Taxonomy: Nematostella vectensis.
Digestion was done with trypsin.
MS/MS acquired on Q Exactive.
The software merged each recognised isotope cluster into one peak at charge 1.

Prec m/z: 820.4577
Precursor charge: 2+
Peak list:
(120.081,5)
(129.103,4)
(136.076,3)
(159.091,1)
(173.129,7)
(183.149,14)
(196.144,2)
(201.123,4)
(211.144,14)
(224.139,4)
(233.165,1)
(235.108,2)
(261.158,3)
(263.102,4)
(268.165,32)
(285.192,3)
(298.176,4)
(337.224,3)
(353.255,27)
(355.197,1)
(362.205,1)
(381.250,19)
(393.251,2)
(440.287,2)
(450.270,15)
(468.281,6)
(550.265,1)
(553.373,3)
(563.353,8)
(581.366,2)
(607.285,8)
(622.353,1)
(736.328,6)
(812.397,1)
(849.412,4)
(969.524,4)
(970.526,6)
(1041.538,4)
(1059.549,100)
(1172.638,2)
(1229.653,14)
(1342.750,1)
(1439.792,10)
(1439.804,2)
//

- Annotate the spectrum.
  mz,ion
129.103,y_1-18
173.129,a_2
183.149,LP-28 internal
201.123,b_2
211.144,LP internal
268.165,PLG internal
298.176,b_3
362.205,y_3
381.250,LPLG internal
393.251,b_4-18
440.287,a_5
450.270,b_5-18
468.281,b_5
550.265,y_5
553.373,a_6
563.353,b_6-18
581.366,b_6
607.285,y_6
736.328,y_7
849.412,y_8
1041.538,y_10-18
1059.549,y_10
1172.638,y_11
1229.653,y_12
1342.750,y_13
1439.792,y_14

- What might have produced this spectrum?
  SLPLGIPLIEGGMNTK (prob. 0.99)

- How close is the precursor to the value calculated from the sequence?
  A theoretical m/z of 820.4580 puts the error at -0.4 ppm.

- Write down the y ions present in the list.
  y3, y5, y6, y7, y8, y10, y11, y12, y13 and y14.

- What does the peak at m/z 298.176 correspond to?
  Assignment for m/z 298.176: b_3, i.e. the first 3 residues (SLP), charge 1+.